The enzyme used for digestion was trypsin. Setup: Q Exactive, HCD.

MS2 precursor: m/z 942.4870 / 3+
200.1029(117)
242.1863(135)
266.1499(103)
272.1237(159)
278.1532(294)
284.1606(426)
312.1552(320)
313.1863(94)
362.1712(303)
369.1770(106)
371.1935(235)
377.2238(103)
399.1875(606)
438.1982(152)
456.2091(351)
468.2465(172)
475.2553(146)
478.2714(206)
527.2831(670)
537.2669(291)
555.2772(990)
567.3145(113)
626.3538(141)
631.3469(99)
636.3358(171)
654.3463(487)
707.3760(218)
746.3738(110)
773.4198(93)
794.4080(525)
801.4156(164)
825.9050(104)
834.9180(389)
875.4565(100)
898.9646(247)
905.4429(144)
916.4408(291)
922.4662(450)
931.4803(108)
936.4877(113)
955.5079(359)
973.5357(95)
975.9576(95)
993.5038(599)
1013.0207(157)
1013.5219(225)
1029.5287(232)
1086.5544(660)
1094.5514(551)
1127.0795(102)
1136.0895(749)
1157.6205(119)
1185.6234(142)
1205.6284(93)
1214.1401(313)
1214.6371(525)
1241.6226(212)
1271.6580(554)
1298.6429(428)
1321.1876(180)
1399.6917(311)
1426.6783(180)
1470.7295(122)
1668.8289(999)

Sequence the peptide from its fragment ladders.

Neutral precursor mass: 2824.439 Da, from m/z 942.4870 at charge 3+.

y ladder as read from the C-terminus, with water plus a proton (19.018) as the base:
y2 278.1532: +259.1354 = a gap consistent with K + M
y3 377.2238: +99.0706 = V
y4 478.2714: +101.0476 = T
y6 707.3760: +229.1046 = a gap consistent with Q + T
y7 794.4080: +87.0320 = S
y8 922.4662: +128.0582 = Q
y9 993.5038: +71.0376 = A
y10 1094.5514: +101.0476 = T
y11 1241.6226: +147.0712 = F
y12 1298.6429: +57.0203 = G
y13 1399.6917: +101.0488 = T
y14 1470.7295: +71.0378 = A
y16 1668.8289: +198.0994 = a gap consistent with P + T
Between the last y ion and the whole peptide (MH+): 1156.62 = a gap (residues unknown)

Reading the b ions from the N-terminus, with a proton (1.007) as the start:
b ion 284.1606: +283.1533 = a gap (residues unknown)
b ion 399.1875: +115.0269 = D
b ion 456.2091: +57.0216 = G
b ion 555.2772: +99.0681 = V
b ion 654.3463: +99.0691 = V
b ion 801.4156: +147.0693 = F
b ion 916.4408: +115.0252 = D
b ion 1029.5287: +113.0879 = L/I
b ion 1157.6205: +128.0918 = K

Reading, N- to C-terminus: {283.1533}DGVVFDLK{198.0994}ATGFTAQS{229.1046}TV{259.1354} (unresolved stretches are given as masses). Mass does not tell L from I, so L stands for either.

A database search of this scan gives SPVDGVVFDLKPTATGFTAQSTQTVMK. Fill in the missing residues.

283.1533: SPV, 283.153 by calculation
198.0994: PT, 198.100 by calculation
229.1046: TQ, 229.106 by calculation
259.1354: MK, 259.135 by calculation
The whole peptide comes to 2824.432 Da, against 2824.439 measured.

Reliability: 0.99
Fragment annotation:
m/z 200.10: int AQ
m/z 242.19: int LK
m/z 266.15: b3-H2O
m/z 272.12: int VDG
m/z 278.15: y2
m/z 284.16: b3
m/z 312.16: int PVD
m/z 362.17: int VFD
m/z 369.18: int PVDG
m/z 371.19: a4
m/z 377.22: y3
m/z 399.19: b4
m/z 438.20: b5-H2O
m/z 456.21: b5
m/z 468.25: int PVDGV
m/z 475.26: int VFDL
m/z 478.27: y4
m/z 527.28: a6
m/z 537.27: b6-H2O
m/z 555.28: b6
m/z 567.31: int PVDGVV
m/z 626.35: a7
m/z 636.34: b7-H2O
m/z 654.35: b7
m/z 707.38: y6
m/z 773.42: a8
m/z 794.41: y7
m/z 801.42: b8
m/z 825.91: y16-H2O²⁺
m/z 834.92: y16²⁺
m/z 898.96: y17²⁺
m/z 905.44: y8-NH3
m/z 916.44: b9
m/z 922.47: y8
m/z 936.49: precursor-H2O³⁺
m/z 955.51: y18²⁺
m/z 993.50: y9
m/z 1013.02: y19²⁺
m/z 1013.52: y19²⁺+i
m/z 1029.53: b10
m/z 1086.55: y20²⁺
m/z 1094.55: y10
m/z 1127.08: y21-H2O²⁺
m/z 1136.09: y21²⁺
m/z 1157.62: b11
m/z 1185.62: y22²⁺
m/z 1205.63: y23-NH3²⁺
m/z 1214.14: y23²⁺
m/z 1214.64: y23²⁺+i
m/z 1241.62: y11
m/z 1271.66: y24²⁺
m/z 1298.64: y12
m/z 1321.19: y25²⁺
m/z 1399.69: y13
m/z 1470.73: y14
m/z 1668.83: y16